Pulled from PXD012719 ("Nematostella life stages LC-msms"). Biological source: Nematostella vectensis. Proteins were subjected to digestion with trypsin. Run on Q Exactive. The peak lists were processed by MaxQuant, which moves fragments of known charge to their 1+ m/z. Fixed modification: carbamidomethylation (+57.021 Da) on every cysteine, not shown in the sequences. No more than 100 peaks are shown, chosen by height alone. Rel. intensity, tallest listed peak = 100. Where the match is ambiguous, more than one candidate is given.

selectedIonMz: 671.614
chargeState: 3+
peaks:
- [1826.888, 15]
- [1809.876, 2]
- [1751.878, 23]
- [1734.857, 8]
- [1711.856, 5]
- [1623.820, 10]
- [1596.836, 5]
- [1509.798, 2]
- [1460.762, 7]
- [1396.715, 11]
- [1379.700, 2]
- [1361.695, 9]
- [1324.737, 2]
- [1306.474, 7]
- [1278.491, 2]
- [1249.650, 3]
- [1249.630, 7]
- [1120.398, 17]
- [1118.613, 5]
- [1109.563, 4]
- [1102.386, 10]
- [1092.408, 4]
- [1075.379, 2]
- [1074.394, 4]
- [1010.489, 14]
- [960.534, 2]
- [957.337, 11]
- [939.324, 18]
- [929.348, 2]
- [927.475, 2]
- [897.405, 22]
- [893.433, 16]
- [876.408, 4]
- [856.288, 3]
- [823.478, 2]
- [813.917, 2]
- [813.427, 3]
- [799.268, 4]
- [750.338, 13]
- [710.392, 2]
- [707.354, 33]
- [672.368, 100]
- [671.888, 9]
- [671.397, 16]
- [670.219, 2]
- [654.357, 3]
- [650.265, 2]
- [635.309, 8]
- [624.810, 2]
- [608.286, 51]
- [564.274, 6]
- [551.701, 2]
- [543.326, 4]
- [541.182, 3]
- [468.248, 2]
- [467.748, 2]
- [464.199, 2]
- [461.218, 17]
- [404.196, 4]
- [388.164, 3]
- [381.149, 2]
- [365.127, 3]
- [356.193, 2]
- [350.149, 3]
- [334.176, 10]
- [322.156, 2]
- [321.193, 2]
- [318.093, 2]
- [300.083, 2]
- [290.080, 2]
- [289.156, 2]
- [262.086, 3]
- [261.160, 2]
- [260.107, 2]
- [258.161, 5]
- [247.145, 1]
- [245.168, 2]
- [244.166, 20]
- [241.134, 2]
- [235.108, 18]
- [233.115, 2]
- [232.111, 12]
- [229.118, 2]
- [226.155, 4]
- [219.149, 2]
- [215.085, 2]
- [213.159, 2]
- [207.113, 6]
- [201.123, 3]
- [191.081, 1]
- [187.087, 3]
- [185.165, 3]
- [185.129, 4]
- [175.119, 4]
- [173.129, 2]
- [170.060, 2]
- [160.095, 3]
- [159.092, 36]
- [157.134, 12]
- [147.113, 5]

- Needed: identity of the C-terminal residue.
  Residue: lysine (K).

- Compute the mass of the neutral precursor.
  Evaluating 3 × (m/z − 1.00728) gives 2011.820 Da.

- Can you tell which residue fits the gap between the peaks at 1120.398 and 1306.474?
  A residue mass of 186.079, that of tryptophan (W), matches the observed gap of 186.076.

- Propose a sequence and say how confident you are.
  CEGGHEEGTYWVFGCPK 99%

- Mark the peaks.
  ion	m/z
y1	147.113
imm(W)	159.092
imm(W) isotope	160.095
internal VF-CO	219.149
y2-H2O	226.155
y2	244.166
y2 isotope	245.168
internal VF	247.145
a2	262.086
b2	290.080
internal YW-CO	322.156
internal YW	350.149
internal FGC	365.127
internal EGGH	381.149
y3	404.196
y4	461.218
internal VFGC	464.199
b5	541.182
b10-H2O 2+	551.701
y5	608.286
y6	707.354
b7	799.268
b8	856.288
y7-NH3	876.408
y7	893.433
b9-H2O	939.324
b9	957.337
a10	1092.408
b10-H2O	1102.386
b10	1120.398
a11	1278.491
b11	1306.474

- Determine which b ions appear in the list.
  b2, b5, b7, b8, b9, b10 and b11.